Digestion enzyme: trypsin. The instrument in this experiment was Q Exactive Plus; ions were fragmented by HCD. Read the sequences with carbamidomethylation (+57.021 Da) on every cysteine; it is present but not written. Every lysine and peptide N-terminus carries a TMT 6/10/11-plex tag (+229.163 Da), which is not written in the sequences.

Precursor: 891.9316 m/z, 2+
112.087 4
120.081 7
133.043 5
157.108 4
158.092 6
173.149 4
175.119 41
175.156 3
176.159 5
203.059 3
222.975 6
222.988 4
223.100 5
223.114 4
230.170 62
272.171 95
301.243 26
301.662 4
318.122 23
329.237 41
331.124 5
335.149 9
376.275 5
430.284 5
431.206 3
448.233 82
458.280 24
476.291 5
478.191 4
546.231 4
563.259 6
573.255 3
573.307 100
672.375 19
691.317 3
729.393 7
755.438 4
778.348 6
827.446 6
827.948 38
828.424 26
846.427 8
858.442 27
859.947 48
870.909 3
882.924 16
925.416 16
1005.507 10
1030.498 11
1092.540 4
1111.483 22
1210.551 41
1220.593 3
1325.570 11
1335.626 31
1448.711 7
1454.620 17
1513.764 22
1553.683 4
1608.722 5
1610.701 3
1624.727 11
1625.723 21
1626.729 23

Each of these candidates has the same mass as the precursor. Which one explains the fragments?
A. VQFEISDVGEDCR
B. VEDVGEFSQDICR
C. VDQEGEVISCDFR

Pick B, VEDVGEFSQDICR.

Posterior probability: 99%
Fragment annotation:
immonium R-NH3 112.087
immonium F 120.081
immonium C(cam) 133.043
y1-H2O 157.108
y1-NH3 158.092
y1 175.119
tag ion 230.170
a1 301.243
y2-NH3 318.122
b1 329.237
internal-SQD 331.124
y2 335.149
a2 430.284
y3-NH3 431.206
y3 448.233
b2 458.280
internal-FSQD 478.191
y4-NH3 546.231
y4 563.259
b3 573.307
b4 672.375
y5 691.317
b5 729.393
y6 778.348
b6 858.442
parent-H2O++ 882.924
y7 925.416
b7 1005.507
b8 1092.540
y9 1111.483
y10 1210.551
b9 1220.593
y11 1325.570
b10 1335.626
b11 1448.711
y12 1454.620